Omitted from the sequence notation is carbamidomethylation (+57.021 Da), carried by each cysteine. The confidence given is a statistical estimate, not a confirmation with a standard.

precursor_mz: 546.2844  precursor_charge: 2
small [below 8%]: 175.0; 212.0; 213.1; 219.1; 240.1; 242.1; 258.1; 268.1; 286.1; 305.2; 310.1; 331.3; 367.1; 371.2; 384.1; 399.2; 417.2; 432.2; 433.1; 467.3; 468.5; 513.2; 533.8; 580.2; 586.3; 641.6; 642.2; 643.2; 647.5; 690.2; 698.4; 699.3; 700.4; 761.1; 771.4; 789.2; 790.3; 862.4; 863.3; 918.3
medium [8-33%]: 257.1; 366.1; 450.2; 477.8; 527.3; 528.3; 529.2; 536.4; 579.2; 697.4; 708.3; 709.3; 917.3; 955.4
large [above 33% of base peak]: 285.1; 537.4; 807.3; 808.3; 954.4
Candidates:
1) HFVEEFKR (firm, 99%)
Formula: C51H74N14O13 | Calculated mass: 1090.5560 Da | Bonds covered: 7 of 7 | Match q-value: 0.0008 | Stretches of unproven order: none
Peak identities:
ion	m/z
y1	175.0
a2	257.1
b2	285.1
b3-H2O	366.1
b3	384.1
y3-H2O	432.2
y3	450.2
y7++	477.8
b4	513.2
p-H2O++	537.4
y4	579.2
y4 iso1	580.2
b5	642.2
b5 iso1	643.2
y5-H2O	690.2
y5	708.3
y5 iso1	709.3
b6	789.2
y6	807.3
y6 iso1	808.3
b7	917.3
b7 iso1	918.3
y7	954.4
y7 iso1	955.4

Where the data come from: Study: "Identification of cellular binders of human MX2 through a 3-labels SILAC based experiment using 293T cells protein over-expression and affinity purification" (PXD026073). In terms of species, the sample is from Homo sapiens. The study searches for cellular proteins that bind the interferon-induced antiviral protein MX2 in human 293T cells. Tagged MX2, MX1, the MX2 R11-13A mutant, GFP or GFP fused to the MX2 amino-terminal domain, or empty vector were over-expressed in cells labelled by 3-plex SILAC, affinity purified, pooled and compared by binding protein ratios. Protease for the digest: trypsin. MS used: LTQ Orbitrap Velos. Low-resolution MS/MS; allow 0.5 m/z on fragment masses.